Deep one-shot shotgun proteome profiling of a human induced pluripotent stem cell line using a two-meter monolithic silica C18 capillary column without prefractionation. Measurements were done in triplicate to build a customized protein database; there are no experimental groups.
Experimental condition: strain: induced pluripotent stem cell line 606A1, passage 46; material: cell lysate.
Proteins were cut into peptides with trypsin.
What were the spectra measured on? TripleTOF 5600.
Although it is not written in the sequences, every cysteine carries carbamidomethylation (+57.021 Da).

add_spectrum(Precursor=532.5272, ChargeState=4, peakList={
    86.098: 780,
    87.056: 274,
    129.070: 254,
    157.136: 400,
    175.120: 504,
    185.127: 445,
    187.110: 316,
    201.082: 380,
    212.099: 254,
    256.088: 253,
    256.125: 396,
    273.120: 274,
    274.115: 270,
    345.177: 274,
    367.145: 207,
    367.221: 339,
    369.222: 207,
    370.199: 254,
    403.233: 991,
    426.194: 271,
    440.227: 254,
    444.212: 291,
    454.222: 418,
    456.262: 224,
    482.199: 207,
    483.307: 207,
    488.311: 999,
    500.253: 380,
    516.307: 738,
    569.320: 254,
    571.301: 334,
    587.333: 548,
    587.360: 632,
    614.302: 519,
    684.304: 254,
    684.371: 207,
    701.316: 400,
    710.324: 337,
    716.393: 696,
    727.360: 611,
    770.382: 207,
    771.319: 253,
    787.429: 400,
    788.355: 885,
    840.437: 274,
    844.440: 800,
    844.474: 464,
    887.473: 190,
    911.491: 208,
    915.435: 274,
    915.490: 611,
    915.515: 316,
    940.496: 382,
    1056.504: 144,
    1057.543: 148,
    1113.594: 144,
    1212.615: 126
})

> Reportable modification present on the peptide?
None to report.

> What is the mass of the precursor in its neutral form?
2126.080 Da, i.e. (m/z − 1.00728) × 4.

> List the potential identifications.
1. ALINADELASDVAGAEALLDR [0.99]

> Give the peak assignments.
* 403.23 = y3
* 844.44 = y8
* 86.10 = Imm-L/I
* 516.31 = y4
* 716.39 = y6
* 587.36 = y5
* 727.36 = b7
* 915.49 = y9
* 175.12 = y1
* 185.13 = b2
* 157.14 = a2
* 787.43 = y7
* 710.32 = b7-NH3
* 87.06 = Imm-N
* 273.12 = y2-NH3
* 840.44 = b8
* 915.44 = y18(2+)
* 911.49 = b9
* 1212.62 = b12